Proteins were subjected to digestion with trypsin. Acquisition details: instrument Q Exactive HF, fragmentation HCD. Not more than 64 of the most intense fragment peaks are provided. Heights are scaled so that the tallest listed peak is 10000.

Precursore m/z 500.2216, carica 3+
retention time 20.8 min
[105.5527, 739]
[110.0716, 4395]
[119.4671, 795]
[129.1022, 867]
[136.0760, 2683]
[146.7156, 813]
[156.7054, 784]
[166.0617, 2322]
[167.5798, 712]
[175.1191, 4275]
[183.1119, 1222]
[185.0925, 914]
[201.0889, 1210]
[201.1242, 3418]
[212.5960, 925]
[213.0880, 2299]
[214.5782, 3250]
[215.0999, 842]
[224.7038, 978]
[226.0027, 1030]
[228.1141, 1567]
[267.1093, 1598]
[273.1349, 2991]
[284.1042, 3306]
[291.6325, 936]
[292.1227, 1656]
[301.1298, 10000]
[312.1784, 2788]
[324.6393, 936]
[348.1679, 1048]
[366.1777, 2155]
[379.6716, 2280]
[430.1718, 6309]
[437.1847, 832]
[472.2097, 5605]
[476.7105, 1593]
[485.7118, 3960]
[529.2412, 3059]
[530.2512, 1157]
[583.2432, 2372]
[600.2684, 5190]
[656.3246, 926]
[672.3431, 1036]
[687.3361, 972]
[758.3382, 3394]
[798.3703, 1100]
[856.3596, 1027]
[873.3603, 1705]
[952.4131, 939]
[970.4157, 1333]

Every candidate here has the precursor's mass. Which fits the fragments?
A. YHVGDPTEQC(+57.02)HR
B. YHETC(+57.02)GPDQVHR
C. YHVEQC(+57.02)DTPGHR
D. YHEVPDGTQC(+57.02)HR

Option D. b and y ions matched: 5 for A, 4 for B, 6 for C and 13 for D.

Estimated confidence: very strong
What each peak is:
mz,ion
110.0716,immonium H
136.0760,immonium Y
175.1191,y(1)
185.0925,internal PD-CO
213.0880,internal PD
267.1093,internal HE
273.1349,a(2)
292.1227,y(4)-NH3^2
301.1298,b(2)
312.1784,y(2)
348.1679,internal HEV-H2O
366.1777,internal HEV
379.6716,y(6)^2
430.1718,b(3)
437.1847,y(7)^2
472.2097,y(3)
476.7105,y(8)-H2O^2
485.7118,y(8)^2
529.2412,b(4)
583.2432,y(4)-NH3
600.2684,y(4)
758.3382,y(6)
873.3603,y(7)
952.4131,y(8)-H2O
970.4157,y(8)